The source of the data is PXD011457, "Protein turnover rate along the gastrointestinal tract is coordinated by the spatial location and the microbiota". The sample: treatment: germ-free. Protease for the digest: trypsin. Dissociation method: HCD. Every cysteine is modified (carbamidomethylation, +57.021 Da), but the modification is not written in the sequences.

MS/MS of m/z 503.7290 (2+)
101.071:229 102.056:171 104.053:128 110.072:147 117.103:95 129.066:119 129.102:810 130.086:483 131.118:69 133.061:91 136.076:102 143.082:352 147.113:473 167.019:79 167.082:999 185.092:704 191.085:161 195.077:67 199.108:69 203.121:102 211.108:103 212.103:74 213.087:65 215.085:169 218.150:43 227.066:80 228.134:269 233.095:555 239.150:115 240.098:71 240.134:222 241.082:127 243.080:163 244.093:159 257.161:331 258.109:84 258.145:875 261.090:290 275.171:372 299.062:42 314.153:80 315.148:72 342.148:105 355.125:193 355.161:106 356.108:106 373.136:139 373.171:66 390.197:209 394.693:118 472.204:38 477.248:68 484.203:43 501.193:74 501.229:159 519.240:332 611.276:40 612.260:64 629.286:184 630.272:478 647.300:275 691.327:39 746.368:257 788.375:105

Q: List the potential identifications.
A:
1. EMVQEDQK 99%

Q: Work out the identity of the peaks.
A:
- y2-NH3+, 258.145
- y1-H2O+, 129.102
- a2+, 233.095
- y1-NH3+, 130.086
- y5-NH3+, 630.272
- y1+, 147.113
- y2+, 275.171
- y4+, 519.240
- y2-H2O+, 257.161
- b2+, 261.090
- y5+, 647.300
- VQ internal, 228.134
- y6+, 746.368
- imm. Q, 101.071
- y3+, 390.197
- QED-H2O internal, 355.125
- y5-H2O+, 629.286
- a1+, 102.056
- b2-H2O+, 243.080
- DQ internal, 244.093
- y4-H2O+, 501.229
- QED internal, 373.136
- imm. M, 104.053
- b3-H2O+, 342.148
- QE internal, 258.109
- QEDQ internal, 501.193
- y5-H2O++, 315.148
- QE-H2O internal, 240.098
- y3-NH3+, 373.171
- VQED internal, 472.204

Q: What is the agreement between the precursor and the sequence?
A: Error -0.3 ppm vs. calculated m/z 503.7291.